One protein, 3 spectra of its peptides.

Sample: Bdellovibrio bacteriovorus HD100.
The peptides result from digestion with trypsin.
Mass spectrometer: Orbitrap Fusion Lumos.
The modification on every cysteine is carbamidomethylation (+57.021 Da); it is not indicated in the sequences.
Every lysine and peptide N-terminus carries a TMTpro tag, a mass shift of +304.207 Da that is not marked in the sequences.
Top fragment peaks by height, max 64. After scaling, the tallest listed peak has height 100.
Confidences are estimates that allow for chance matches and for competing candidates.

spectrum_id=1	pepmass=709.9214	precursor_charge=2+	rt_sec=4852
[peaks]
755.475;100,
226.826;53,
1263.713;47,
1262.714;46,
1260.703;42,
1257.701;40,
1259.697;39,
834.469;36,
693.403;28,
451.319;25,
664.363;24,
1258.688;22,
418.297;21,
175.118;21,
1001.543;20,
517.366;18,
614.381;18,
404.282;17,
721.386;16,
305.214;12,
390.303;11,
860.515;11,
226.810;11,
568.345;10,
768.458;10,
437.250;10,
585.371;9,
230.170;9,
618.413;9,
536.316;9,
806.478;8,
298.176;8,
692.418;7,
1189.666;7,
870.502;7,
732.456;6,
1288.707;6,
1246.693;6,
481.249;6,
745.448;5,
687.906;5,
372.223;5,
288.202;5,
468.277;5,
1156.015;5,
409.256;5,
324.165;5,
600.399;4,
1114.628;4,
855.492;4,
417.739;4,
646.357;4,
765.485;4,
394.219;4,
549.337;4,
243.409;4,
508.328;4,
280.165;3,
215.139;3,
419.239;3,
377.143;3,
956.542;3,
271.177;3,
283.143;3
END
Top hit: IMDGLPVTIR
P(correct): 99%
Ion assignments: y1 175.12, y2-NH3 271.18, internal-PVT-H2O 280.17, y2 288.20, internal-PVT 298.18, cleaved tag 305.21, y3-NH3 372.22, a1 390.30, b1 418.30, b2 549.34, y5-NH3 568.35, y5 585.37, b3-H2O 646.36, b3 664.36, b4 721.39, y7 755.48, a5 806.48, b5 834.47, y8 870.50, y9 1001.54

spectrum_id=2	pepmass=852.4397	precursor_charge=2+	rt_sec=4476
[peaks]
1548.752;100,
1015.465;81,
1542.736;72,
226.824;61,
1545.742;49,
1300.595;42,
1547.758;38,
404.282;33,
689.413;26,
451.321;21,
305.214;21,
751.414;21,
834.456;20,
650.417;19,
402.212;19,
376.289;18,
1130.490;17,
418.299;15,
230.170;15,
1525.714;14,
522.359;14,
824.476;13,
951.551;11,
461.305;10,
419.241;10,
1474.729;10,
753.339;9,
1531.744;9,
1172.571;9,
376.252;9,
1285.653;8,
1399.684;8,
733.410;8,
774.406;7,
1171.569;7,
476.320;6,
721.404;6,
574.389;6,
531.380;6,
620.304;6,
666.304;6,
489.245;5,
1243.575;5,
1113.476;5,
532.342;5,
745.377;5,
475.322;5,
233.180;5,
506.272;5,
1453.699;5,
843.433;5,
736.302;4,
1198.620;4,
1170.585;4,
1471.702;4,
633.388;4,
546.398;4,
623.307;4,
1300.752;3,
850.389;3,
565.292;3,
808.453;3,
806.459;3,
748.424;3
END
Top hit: VGLDYVSCSPFR
P(correct): 99%
Ion assignments: cleaved tag 305.21, a1 376.29, y3-NH3 402.21, b1 404.28, y3 419.24, b2 461.31, y4-NH3 489.25, y4 506.27, a3 546.40, b3 574.39, y5 666.30, b4 689.41, y6-NH3 736.30, y6 753.34, b5-H2O 834.46, parent-H2O 2+ 843.43, b6 951.55, y8 1015.47, y9-NH3 1113.48, y9 1130.49, b8 1198.62, y10 1243.58, b9 1285.65, y11 1300.60

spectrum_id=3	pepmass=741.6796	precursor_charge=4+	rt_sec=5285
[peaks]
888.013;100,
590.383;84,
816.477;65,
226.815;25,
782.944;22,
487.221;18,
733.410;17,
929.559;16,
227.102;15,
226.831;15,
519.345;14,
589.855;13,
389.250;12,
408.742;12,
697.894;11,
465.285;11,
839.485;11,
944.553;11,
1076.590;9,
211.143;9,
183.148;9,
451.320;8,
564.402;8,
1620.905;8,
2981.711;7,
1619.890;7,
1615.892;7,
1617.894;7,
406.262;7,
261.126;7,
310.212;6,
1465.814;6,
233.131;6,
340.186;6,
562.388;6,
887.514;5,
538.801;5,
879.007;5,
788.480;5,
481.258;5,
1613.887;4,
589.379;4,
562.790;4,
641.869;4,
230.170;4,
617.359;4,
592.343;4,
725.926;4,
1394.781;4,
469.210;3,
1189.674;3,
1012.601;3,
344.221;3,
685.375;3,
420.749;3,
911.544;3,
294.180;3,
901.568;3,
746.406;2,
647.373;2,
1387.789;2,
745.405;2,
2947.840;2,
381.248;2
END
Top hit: TLAPEIM(ox)IPLVATDKELDTLR
P(correct): 99%
Ion assignments: internal-IP-CO 183.15, internal-IP 211.14, internal-PE 227.10, internal-IM(ox)-CO 233.13, internal-IM(ox) 261.13, internal-PLV 310.21, internal-PEI 340.19, internal-PLVA 381.25, y3 389.25, b1 406.26, internal-PEIM(ox) 487.22, b2 519.35, a3 562.39, y7 2+ 589.86, b3 590.38, y13 3+ 592.34, y5 617.36, y8 2+ 647.37, y9 2+ 697.89, y10 2+ 733.41, y6 746.41, y11 2+ 782.94, a5 788.48, b5 816.48, y12 2+ 839.49, y13-H2O 2+ 879.01, y13 2+ 888.01, a6 901.57, b6-H2O 911.54, b6 929.56, y14 2+ 944.55, b7-CH4SO 1012.60, b7 1076.59, b8 1189.67, y9 1394.78, y10 1465.81

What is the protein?
Pyruvate, phosphate dikinase (ppdK, Q6MNT6).

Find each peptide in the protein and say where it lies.
IMDGLPVTIR (635-644), TLAPEIMIPLVATDKELDTLR (724-744), VGLDYVSCSPFR (873-884).

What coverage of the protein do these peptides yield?
The peptides include 43 of the 903 residues of the protein (5%).